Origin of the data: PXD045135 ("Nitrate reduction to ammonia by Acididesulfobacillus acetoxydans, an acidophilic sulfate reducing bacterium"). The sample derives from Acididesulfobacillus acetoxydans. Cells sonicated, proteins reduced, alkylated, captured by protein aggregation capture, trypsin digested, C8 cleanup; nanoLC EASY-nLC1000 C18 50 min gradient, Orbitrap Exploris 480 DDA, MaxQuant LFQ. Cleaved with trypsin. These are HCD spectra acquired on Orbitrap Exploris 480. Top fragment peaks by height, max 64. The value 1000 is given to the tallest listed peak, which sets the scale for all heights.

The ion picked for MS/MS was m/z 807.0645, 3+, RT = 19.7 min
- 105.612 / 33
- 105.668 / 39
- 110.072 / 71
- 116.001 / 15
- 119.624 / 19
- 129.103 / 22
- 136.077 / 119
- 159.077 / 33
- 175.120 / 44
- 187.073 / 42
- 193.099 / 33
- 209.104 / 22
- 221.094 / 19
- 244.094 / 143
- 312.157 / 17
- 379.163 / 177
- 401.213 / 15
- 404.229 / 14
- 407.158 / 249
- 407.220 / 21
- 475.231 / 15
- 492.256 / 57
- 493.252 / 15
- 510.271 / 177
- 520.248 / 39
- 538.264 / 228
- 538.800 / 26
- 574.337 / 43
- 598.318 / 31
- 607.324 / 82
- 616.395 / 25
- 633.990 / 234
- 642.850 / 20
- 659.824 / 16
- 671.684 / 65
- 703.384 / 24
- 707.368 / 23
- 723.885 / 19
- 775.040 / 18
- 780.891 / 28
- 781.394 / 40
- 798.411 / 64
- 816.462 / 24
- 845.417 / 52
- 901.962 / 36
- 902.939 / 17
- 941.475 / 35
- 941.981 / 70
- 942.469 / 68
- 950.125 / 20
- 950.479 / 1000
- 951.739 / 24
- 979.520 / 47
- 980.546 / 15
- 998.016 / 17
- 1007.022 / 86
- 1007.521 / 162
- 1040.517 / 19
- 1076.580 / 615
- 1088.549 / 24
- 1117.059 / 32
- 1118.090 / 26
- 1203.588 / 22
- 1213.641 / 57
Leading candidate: DAGYIPLENKEEAEEDRTAIR (confidence 99%)
PTMs: none; Theoretical neutral mass: 2418.1663 Da; Cleavages seen: 10 of 20; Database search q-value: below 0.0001; Order not fixed by the main ion series: D1-A2, N9-K10, E11-D16, R17-I20
Peaks accounted for:
y1 +R: 175.120
y5: 616.395
y11++: 659.824
y13++ +NK: 780.891
y14++ +E: 845.417
y15++ +L: 901.962
y16++ +P: 950.479
y17++ +I: 1007.022
y18++ +Y: 1088.549
y19++ +G: 1117.059
b2 +DA: 187.073
b3 +G: 244.094
b4 +Y: 407.158
b5 +I: 520.248
y16-H2O++: 941.475
y16-NH3++: 941.981
y17-H2O++: 998.016
a2: 159.077
a4: 379.163
int(GY-CO): 193.099
int(GY): 221.094
immonium Y: 136.077
y13++ iso1: 781.394
y17++ iso1: 1007.521
Probably mixed in: LSEAHPYLEGIGTAR (2+, m/z 807.42): y4 404.229, b5 538.264, y6 574.337, y7 703.384, y8 816.462, b9 1040.517, y10 1076.580, y11 1213.641